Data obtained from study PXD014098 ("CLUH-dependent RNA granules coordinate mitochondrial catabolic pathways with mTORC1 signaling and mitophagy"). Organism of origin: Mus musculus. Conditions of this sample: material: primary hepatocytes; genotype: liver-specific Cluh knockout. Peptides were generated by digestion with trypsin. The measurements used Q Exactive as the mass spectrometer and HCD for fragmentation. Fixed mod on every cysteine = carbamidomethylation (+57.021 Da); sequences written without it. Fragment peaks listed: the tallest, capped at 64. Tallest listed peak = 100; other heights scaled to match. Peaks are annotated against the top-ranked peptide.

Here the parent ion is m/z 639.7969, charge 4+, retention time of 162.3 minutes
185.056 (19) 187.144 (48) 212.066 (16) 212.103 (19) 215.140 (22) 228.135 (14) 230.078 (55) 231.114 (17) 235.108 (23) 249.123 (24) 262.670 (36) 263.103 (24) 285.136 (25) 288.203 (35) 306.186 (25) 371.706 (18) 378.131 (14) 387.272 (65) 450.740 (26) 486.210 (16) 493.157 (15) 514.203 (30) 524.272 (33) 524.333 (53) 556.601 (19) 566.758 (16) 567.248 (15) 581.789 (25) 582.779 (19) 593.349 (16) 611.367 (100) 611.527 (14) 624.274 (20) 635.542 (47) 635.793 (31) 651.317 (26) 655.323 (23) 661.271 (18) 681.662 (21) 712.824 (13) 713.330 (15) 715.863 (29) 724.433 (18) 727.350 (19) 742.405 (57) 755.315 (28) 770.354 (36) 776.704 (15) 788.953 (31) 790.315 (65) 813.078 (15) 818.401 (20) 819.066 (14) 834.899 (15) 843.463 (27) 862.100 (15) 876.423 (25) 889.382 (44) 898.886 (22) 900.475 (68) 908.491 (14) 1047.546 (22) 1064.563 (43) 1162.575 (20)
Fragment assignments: y2 (288.203), y3 (387.272), y4 (524.333), y4^2+ (262.670), y5 (611.367), y5^2+ (306.186), y6 (742.405), y6^2+ (371.706), y7 (843.463), y8 (900.475), y8^2+ (450.740), y9 (1047.546), y9^2+ (524.272), y10 (1162.575), y10^2+ (581.789), y11^2+ (655.323), y13^2+ (770.354), y14^3+ (556.601), y17^3+ (681.662), y18^3+ (727.350), b2 (230.078), b4 (514.203), b5 (661.271), b6 (790.315), b7 (889.382), b9^2+ (566.758), b10^2+ (624.274), b12^2+ (755.315), y5-H2O (593.349), b2-H2O (212.066), b15-H2O^2+ (898.886), a4 (486.210), prec-NH3^4+ (635.542), int. DF-CO (235.108), int. DF (263.103), int. FH (285.136), int. DDF (378.131), int. DDFD (493.157), prec-NH3^4+ isotope (635.793)
Best hit: DNFHFEVKDDFDFGTMSHVIR, 0.99
Elemental formula: C115H162N30O35S
Theoretical neutral mass: 2555.1540 Da
Precursor mass error: +1.8 ppm
Share of listed intensity explained: 71%
Source protein: NAD(P) transhydrogenase, mitochondrial (Nnt, Q61941)
Protein positions: 404-424
Organism: Mus musculus
Precursor neutral mass: 2555.158 Da